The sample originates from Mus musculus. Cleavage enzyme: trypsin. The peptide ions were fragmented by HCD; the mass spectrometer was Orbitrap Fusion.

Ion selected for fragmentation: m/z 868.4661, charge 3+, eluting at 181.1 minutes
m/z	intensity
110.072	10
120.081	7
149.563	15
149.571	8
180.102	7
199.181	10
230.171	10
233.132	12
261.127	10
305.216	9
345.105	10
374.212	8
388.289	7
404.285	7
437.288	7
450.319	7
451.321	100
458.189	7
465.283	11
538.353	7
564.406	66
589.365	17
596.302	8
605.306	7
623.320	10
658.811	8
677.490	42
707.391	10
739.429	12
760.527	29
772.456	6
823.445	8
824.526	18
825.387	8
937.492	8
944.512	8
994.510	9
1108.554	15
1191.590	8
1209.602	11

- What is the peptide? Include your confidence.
  1. IITHPNFNGNTLDNDIM(ox)LIK(tmtpro) (0.99)

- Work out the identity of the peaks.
  Imm-H (110.072); Imm-F (120.081); a2 (199.181); int. IM(ox)-CO (233.132); int. IM(ox) (261.127); intact tag (305.216); int. DND (345.105); int. IM(ox)L (374.212); a4 (437.288); y1 (451.321); int. LDND (458.189); b4 (465.283); y2 (564.406); b11-H2O 2+ (596.302); b11 2+ (605.306); y3 (677.490); y4-CH4SO (760.527); b7 (823.445); y4 (824.526); b15-NH3 2+ (825.387); b8 (937.492); b9 (994.510); b10 (1108.554); b11-H2O (1191.590); b11 (1209.602)